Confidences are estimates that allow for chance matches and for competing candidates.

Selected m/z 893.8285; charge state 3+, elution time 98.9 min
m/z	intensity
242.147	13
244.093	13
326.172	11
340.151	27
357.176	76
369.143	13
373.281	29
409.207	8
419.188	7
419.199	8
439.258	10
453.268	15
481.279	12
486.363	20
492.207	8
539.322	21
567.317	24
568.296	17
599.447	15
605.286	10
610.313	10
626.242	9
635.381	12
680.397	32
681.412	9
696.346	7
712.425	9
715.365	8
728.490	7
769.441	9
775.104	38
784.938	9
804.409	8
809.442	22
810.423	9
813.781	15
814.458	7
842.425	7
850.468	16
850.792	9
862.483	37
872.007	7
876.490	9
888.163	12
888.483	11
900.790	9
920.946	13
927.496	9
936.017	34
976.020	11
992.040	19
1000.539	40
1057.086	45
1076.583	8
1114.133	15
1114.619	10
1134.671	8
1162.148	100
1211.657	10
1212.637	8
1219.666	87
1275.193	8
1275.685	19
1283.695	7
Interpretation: LQDPLLEFSQLFNYDKEILLIK 50%; or LQDPLLEFSQLFNYDKEILLLK 50%
Precursor neutral mass: 2678.464 Da
Matched peaks for the first candidate: {"242.15": "b2", "244.09": "internal QD", "326.17": "internal DPL", "340.15": "b3-NH3", "357.18": "b3", "373.28": "y3", "453.27": "internal PLLE", "486.36": "y4", "492.21": "internal EFSQ", "539.32": "a5", "567.32": "b5", "599.45": "y5", "680.40": "b6", "728.49": "y6", "775.10": "y19+++", "809.44": "b7", "862.48": "y14++", "927.50": "y15-NH3++", "936.02": "y15++", "1000.54": "y16++", "1057.09": "y17++", "1134.67": "y9", "1162.15": "y19++", "1219.67": "y20++", "1283.70": "y21++"}

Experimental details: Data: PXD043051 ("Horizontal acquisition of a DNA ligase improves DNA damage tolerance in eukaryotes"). Taxonomy: Adineta vaga. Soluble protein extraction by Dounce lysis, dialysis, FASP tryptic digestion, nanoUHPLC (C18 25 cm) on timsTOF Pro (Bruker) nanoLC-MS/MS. Proteolysis: trypsin. These spectra were measured on timsTOF Pro.